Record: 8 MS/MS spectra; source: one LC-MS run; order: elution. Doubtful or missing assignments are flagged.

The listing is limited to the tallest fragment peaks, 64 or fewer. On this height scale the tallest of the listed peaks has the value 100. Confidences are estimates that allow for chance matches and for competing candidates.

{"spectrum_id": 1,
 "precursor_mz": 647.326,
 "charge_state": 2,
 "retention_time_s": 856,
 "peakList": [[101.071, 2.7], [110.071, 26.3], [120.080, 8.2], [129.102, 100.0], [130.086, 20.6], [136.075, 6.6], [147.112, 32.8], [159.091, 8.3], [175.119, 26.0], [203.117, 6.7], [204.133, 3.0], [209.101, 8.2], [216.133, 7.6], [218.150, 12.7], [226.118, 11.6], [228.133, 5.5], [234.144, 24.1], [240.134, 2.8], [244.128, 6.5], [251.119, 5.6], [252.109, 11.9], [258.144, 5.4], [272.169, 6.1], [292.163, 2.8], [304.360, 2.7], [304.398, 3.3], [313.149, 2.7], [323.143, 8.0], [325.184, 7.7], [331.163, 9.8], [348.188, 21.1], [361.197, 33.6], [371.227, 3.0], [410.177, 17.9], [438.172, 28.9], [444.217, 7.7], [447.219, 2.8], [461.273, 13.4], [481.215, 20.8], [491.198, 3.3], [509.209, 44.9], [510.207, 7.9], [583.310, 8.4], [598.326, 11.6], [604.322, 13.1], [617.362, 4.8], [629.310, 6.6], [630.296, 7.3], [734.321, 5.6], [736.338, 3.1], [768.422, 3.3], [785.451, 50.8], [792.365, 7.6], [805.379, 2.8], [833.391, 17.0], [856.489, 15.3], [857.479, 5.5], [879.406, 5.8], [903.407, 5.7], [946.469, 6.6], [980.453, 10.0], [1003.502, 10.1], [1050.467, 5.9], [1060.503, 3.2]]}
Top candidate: no peptide assigned

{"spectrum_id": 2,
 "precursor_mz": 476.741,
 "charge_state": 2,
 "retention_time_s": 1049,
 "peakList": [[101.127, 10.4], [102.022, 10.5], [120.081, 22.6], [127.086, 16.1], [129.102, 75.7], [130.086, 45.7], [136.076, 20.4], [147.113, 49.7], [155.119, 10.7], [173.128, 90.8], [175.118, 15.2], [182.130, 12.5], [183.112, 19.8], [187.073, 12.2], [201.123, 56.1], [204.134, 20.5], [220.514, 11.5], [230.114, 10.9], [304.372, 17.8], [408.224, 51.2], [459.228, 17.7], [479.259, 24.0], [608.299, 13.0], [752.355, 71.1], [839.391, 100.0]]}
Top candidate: LSGSEAGFGK
Conf.: confident
Other contenders: none
Theoretical neutral mass: 951.4662 Da; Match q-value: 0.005
Matched peaks:
- 839.391: y9
- 173.128: a2
- 129.102: y1-H2O
- 752.355: y8
- 201.123: b2
- 408.224: y4
- 147.113: y1
- 130.086: y1-NH3
- 479.259: y5
- 120.081: Imm-F
- 204.134: y2
- 183.112: b2-H2O
- 608.299: y6

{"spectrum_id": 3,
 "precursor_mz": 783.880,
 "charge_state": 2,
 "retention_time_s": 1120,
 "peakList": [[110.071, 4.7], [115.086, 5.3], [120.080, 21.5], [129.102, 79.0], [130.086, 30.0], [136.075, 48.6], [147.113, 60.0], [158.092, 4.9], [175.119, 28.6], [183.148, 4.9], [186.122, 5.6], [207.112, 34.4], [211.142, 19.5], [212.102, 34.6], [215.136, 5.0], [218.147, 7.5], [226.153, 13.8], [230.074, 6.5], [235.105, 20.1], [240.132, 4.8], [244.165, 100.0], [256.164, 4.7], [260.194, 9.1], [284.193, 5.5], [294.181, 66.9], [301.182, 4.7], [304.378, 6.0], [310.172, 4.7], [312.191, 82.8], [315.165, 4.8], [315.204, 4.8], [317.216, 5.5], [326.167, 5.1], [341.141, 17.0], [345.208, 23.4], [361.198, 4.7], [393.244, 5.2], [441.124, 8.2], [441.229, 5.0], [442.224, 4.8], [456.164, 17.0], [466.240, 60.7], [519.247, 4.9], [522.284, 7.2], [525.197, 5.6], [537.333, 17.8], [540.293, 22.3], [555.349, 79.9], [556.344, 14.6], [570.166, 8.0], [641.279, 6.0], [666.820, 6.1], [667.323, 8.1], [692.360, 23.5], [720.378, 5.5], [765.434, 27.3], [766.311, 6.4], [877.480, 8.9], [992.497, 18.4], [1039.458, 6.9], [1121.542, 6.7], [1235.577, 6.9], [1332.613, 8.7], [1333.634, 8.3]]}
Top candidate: YAPNEDGKGQNVFK
Conf.: confident
Other contenders: none
Theoretical neutral mass: 1565.7474 Da; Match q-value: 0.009
Matched peaks:
- 294.181: y2
- 147.113: y1
- 136.075: Imm-Y
- 207.112: a2
- 130.086: y1-NH3
- 692.360: y6
- 120.080: Imm-F
- 235.105: b2
- 992.497: y9
- 456.164: internal PNED
- 341.141: internal PNE
- 877.480: y8
- 1332.613: y12
- 667.323: y12 2+ iso1
- 1235.577: y11
- 1121.542: y10
- 666.820: y12 2+
- 641.279: internal PNEDGK
- 393.244: y3

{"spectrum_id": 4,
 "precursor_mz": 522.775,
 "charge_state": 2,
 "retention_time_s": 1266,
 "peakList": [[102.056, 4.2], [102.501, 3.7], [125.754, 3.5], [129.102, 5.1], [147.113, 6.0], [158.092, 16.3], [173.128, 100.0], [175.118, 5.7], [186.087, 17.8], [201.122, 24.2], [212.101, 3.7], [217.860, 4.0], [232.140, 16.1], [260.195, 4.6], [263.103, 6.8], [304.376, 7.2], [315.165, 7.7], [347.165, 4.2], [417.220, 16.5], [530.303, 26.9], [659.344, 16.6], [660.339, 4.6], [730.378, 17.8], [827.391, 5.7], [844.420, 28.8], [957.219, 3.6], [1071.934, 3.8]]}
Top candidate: SLNAEIANGR
Conf.: leaning
Other contenders: SLNAELANGR (doubtful)
The sequence fits with Ile and with Leu.
Matched peaks for the first candidate:
- 173.128: a2
- 844.420: y8
- 530.303: y5
- 201.122: b2
- 186.087: internal NA
- 730.378: y7
- 659.344: y6
- 417.220: y4
- 158.092: y1-NH3
- 232.140: y2
- 315.165: b3
- 175.118: y1
- 827.391: y8-NH3
- 102.056: Imm-E

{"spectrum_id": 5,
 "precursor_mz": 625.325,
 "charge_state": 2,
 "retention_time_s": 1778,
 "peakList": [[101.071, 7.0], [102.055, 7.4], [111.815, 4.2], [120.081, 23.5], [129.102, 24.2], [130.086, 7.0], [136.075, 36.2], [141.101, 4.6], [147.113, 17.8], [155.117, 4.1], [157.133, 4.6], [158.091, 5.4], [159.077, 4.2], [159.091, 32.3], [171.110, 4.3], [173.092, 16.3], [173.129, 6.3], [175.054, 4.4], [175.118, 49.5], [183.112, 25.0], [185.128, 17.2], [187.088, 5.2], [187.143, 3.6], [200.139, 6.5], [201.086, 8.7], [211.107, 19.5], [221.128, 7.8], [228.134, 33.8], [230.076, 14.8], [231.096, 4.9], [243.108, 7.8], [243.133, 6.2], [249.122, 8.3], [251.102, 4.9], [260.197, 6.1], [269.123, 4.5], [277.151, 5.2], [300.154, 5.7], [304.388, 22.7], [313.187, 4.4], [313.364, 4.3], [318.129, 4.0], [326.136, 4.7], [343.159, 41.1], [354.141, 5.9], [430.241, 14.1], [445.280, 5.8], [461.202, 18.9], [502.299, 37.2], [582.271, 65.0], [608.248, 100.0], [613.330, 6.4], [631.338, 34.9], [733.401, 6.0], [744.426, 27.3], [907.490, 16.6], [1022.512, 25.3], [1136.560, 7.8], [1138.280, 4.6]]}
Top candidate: LNDYLEGGQLK
Conf.: confident
Other contenders: none
Theoretical neutral mass: 1248.6350 Da; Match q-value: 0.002
Matched peaks:
- 343.159: b3
- 502.299: y5
- 136.075: Imm-Y
- 631.338: y6
- 228.134: b2
- 744.426: y7
- 1022.512: y9
- 129.102: y1-H2O
- 211.107: b2-NH3
- 147.113: y1
- 907.490: y8
- 243.108: internal GGQ
- 1136.560: y10
- 102.055: Imm-E
- 130.086: y1-NH3
- 101.071: Imm-Q
- 200.139: a2
- 613.330: y6-H2O
- 260.197: y2
- 445.280: y4
- 300.154: internal LEG
- 326.136: b3-NH3

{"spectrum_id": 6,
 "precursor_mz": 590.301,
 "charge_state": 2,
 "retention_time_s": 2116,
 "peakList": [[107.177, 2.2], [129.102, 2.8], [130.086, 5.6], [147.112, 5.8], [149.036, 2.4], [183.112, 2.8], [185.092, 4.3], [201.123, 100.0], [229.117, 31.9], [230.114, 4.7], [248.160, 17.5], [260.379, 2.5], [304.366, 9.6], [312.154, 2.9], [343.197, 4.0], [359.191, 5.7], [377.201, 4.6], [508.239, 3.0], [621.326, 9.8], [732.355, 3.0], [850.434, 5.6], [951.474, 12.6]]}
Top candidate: DLTTQLMETK
Conf.: confident
Other contenders: none
Theoretical neutral mass: 1178.5853 Da; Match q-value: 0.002
Matched peaks:
- 201.123: a2
- 229.117: b2
- 248.160: y2
- 951.474: y8
- 621.326: y5
- 147.112: y1
- 359.191: y3-H2O
- 850.434: y7
- 130.086: y1-NH3
- 230.114: internal TQ
- 377.201: y3
- 343.197: internal TQL
- 732.355: y6-NH3
- 508.239: y4
- 312.154: b3-H2O
- 129.102: y1-H2O

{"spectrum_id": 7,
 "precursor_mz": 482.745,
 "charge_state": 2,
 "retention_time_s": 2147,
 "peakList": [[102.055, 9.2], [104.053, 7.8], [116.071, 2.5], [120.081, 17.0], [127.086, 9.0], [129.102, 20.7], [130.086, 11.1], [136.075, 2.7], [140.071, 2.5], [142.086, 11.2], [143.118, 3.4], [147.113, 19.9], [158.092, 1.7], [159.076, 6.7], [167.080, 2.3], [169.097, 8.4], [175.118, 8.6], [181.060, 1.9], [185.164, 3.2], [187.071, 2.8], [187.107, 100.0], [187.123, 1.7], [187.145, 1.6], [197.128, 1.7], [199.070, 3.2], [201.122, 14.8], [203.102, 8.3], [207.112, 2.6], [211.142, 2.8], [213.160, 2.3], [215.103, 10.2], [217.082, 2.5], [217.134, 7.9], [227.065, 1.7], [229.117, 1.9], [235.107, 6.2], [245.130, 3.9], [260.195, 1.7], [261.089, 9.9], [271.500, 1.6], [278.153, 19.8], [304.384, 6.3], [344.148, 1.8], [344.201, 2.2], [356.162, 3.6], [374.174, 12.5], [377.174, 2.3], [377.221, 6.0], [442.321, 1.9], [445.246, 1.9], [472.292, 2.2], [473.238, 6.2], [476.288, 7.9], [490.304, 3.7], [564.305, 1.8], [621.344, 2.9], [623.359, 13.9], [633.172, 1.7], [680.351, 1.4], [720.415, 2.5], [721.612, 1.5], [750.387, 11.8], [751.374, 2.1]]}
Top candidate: DVEMLVMK
Conf.: fairly confident
Other contenders: none
Theoretical neutral mass: 963.4769 Da; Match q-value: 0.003
Matched peaks:
- 187.107: a2
- 129.102: y1-H2O
- 147.113: y1
- 278.153: y2
- 201.122: internal VE-CO
- 374.174: internal EML
- 750.387: y6
- 130.086: y1-NH3
- 215.103: b2
- 261.089: internal EM
- 102.055: Imm-E
- 217.134: internal ML-CO
- 104.053: Imm-M
- 473.238: internal VEML
- 377.221: y3
- 245.130: internal ML
- 490.304: y4
- 356.162: internal EML-H2O
- 185.164: internal LV-CO
- 621.344: y5
- 213.160: internal LV
- 472.292: y4-H2O
- 344.201: internal MLV
- 229.117: internal VE
- 344.148: b3

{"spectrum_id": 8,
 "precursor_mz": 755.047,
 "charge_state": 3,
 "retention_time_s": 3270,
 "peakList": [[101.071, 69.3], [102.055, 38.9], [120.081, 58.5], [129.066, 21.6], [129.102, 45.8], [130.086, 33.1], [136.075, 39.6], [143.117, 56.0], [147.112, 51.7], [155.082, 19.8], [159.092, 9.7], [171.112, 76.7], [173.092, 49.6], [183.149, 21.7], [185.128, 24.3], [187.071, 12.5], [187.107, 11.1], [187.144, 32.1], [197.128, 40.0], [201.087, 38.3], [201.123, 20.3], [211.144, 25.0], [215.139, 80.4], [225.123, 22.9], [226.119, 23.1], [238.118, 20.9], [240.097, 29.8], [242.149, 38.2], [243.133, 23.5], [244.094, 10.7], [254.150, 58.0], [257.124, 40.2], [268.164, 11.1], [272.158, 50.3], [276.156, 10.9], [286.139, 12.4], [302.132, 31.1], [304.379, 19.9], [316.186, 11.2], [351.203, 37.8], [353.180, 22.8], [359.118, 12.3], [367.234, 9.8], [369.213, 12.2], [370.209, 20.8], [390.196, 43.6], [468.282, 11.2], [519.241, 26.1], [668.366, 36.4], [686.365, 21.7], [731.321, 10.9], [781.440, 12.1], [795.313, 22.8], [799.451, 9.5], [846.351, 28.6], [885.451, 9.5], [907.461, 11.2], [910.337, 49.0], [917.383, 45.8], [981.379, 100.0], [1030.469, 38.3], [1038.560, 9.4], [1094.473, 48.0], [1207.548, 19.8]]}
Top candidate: unassigned

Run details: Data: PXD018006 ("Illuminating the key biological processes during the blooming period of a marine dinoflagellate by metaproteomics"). The specimen is from Prorocentrum donghaiense. Sample details: material: cells (field phytoplankton); setting: coastal sea, dinoflagellate bloom area; extract: tryptic peptides, high-pH reversed-phase fraction. Peptides were produced with trypsin as the protease. MS2 spectra: HCD, acquired on Q Exactive HF.